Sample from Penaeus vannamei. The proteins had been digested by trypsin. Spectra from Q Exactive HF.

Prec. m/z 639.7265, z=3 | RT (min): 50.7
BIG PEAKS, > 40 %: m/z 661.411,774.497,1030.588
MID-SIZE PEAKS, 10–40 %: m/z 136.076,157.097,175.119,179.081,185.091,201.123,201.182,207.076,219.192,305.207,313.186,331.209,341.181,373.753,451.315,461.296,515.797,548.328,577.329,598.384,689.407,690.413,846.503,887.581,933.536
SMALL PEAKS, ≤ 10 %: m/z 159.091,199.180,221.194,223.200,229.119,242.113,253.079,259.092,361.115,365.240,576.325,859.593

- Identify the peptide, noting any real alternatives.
  1. IK(itraq8)DLIPSGVLTSLTR (confident)

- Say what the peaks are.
  y1 at 175.119, y5 at 577.329, y6 at 690.413, y8 at 846.503, y9 at 933.536, y10 at 1030.588, y10(2+) at 515.797, b3 at 661.411, b3(2+) at 331.209, b4 at 774.497, b5 at 887.581, a5 at 859.593, internal GV at 157.097, internal PS at 185.091, internal SL at 201.123, internal DL at 229.119, internal PSG at 242.113, internal PSGV at 341.181

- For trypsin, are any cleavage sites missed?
  missed=1; after K2.